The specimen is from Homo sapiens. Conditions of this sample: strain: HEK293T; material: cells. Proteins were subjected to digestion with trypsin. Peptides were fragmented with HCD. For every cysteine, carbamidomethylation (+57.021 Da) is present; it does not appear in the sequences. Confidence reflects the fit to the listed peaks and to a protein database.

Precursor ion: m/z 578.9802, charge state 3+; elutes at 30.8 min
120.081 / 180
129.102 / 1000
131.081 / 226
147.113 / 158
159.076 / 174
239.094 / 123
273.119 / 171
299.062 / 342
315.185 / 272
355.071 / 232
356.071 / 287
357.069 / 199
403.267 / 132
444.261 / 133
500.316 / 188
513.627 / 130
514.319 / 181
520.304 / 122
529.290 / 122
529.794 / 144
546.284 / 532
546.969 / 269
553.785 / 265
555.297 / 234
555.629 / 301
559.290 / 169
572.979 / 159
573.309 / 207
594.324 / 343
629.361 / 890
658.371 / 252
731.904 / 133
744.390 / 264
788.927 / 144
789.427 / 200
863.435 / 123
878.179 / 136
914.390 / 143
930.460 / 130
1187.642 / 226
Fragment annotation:
147.113 → y1 +K
403.267 → y3 +KQ
629.361 → y5 +PE
315.185 → y5^2
744.390 → y6 +D
1187.642 → y10
594.324 → y10^2
658.371 → y11^2 +K
731.904 → y12^2 +F
788.927 → y13^2 +N
555.297 → y14^3 +S
159.076 → b2 +AS
273.119 → b3 +N
863.435 → b8
553.785 → b10^2 +KD
129.102 → y1-H2O
131.081 → a2
572.979 → precursor-H2O^3
444.261 → int(KPFA)
559.290 → int(PFAKD)
120.081 → imm. F
555.629 → y14^3+i
573.309 → precursor-H2O^3+i
789.427 → y13^2+i
Possible peptides:
1. ASNFKPFAKDPEKQK, probability 0.99
PTMs: none | Calculated mass: 1733.9101 Da | Error: +5.0 ppm